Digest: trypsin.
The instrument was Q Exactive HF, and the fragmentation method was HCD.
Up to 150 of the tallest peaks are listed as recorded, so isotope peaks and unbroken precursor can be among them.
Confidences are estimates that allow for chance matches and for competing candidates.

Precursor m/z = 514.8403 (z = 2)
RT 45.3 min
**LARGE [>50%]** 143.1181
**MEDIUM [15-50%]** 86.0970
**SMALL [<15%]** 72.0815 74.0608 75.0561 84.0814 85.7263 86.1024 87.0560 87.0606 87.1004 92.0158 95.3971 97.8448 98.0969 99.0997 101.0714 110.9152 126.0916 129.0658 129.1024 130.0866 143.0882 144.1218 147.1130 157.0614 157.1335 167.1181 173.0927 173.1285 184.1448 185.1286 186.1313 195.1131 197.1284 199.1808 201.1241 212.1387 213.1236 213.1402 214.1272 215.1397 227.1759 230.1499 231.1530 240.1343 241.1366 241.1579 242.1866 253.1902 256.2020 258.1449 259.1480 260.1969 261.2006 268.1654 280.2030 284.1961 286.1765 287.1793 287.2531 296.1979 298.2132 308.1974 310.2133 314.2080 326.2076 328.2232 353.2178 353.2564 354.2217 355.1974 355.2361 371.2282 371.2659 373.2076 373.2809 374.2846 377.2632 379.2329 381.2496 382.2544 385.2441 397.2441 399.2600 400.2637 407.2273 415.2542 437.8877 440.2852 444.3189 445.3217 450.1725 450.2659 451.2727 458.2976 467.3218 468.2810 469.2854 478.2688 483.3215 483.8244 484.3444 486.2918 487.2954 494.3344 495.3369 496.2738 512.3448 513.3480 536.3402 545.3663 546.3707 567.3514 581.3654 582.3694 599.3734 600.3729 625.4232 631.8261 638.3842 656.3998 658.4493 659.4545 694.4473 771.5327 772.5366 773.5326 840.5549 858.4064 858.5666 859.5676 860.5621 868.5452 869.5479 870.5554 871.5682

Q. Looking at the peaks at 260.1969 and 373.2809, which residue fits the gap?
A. A gap of 113.0840 fits leucine or isoleucine (L/I), residue mass 113.0841.

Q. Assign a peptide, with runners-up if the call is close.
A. (+57.02)-LSLLTAILK
Confidence in the match: strong

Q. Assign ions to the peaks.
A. 147.1130 (y1); 260.1969 (y2); 373.2809 (y3); 444.3189 (y4); 545.3663 (y5); 658.4493 (y6); 771.5327 (y7); 858.5666 (y8); 258.1449 (b2); 371.2282 (b3); 656.3998 (b6); 129.1024 (y1-H2O); 130.0866 (y1-NH3); 242.1866 (y2-H2O); 377.2632 (y7-H2O++); 840.5549 (y8-H2O); 240.1343 (b2-H2O); 353.2178 (b3-H2O); 567.3514 (b5-H2O); 638.3842 (b6-H2O); 143.1181 (a1); 230.1499 (a2); 157.1335 (int. AI-CO); 173.0927 (int. TA); 173.1285 (int. SL-CO); 185.1286 (int. AI); 197.1284 (int. LT-H2O); 199.1808 (int. LL-CO); 201.1241 (int. SL); 215.1397 (int. LT); 227.1759 (int. LL); 268.1654 (int. LTA-H2O); 286.1765 (int. LTA); 296.1979 (int. SLL-H2O); 298.2132 (int. AIL); 310.2133 (int. LLT-H2O); 314.2080 (int. SLL); 328.2232 (int. LLT); 399.2600 (int. LLTA); 415.2542 (int. SLLT); 74.0608 (imm T); 84.0814 (imm K-NH3); 86.0970 (imm L/I); 144.1218 (a1 iso1); 186.1313 (int. AI iso1); 231.1530 (a2 iso1); 241.1366 (b2-H2O iso1); 259.1480 (b2 iso1); 261.2006 (y2 iso1); 287.1793 (int. LTA iso1); 354.2217 (b3-H2O iso1); 374.2846 (y3 iso1); 400.2637 (int. LLTA iso1); 445.3217 (y4 iso1); 546.3707 (y5 iso1); 659.4545 (y6 iso1); 772.5366 (y7 iso1); 859.5676 (y8 iso1)

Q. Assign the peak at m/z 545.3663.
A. Assignment for m/z 545.3663: y5, i.e. the last 5 residues (TAILK), charge 1+.